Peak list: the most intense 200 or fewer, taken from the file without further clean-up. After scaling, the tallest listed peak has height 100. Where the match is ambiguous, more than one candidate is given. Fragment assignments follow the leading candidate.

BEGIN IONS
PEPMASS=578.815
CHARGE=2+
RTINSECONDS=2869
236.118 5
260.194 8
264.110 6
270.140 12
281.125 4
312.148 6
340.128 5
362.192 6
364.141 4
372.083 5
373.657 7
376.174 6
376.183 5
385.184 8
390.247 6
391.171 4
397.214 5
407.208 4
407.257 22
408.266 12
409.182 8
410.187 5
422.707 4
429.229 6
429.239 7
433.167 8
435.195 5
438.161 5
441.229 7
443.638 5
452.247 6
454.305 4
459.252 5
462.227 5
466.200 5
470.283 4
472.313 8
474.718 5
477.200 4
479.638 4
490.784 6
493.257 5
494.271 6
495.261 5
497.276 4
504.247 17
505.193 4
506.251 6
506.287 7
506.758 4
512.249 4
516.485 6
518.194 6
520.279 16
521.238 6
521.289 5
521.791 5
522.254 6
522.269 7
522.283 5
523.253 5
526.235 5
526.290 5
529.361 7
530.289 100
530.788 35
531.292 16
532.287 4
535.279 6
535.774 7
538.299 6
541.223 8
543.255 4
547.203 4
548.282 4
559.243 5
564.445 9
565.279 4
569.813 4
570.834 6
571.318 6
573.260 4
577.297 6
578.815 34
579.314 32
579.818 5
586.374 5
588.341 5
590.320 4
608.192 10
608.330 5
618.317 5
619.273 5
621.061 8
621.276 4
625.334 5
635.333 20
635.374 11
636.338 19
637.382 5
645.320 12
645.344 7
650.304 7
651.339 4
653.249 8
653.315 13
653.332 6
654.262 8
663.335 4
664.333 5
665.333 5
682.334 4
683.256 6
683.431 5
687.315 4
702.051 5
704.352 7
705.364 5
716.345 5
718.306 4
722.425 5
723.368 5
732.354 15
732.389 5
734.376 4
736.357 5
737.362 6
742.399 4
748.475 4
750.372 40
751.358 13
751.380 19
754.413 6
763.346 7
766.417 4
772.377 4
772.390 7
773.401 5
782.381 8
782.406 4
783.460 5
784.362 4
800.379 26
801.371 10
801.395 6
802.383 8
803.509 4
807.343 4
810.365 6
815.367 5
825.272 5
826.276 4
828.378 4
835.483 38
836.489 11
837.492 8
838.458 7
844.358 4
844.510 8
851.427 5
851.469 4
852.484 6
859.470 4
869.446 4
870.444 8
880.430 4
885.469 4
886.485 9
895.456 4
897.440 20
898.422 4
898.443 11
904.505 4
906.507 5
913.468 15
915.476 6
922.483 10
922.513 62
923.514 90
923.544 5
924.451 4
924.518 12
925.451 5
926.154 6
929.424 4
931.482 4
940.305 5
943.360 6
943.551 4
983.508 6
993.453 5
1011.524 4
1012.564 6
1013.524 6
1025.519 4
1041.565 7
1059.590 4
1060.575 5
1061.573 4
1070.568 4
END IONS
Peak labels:
* 260.194 = y2
* 407.257 = y3
* 522.283 = y4
* 635.374 = y5
* 835.483 = y7
* 922.513 = y8
* 1059.590 = y9
* 530.289 = y9^2
* 409.182 = b4
* 522.269 = b5
* 635.333 = b6
* 750.372 = b7
* 897.440 = b8
* 904.505 = y8-H2O
* 1041.565 = y9-H2O
* 521.289 = y9-H2O^2
* 391.171 = b4-H2O
* 504.247 = b5-H2O
* 732.354 = b7-H2O
* 494.271 = a5
* 869.446 = a8
* 569.813 = precursor-H2O^2
* 578.815 = precursor^2
* 376.183 = internal LDF
* 429.229 = internal SLLD
* 521.791 = y9-H2O^2 isotope
* 530.788 = y9^2 isotope
* 531.292 = y9^2 2nd isotope
* 579.314 = precursor^2 isotope
* 579.818 = precursor^2 2nd isotope
* 751.380 = b7 isotope
* 836.489 = y7 isotope
* 837.492 = y7 2nd isotope
* 898.443 = b8 isotope
ID: PHSSLLDFLK (confident)
Modified residues: none
Explained intensity: 36%
Backbone bonds with an ion: 8 of 9
Precursor neutral mass: 1155.615 Da
Stretches of unproven order: L9-K10

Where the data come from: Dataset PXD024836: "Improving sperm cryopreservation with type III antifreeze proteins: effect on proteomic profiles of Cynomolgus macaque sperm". Experimental condition: organism: Macaca fascicularis; material: sperm. Digestion enzyme: trypsin. Note that the instrument was timsTOF Pro.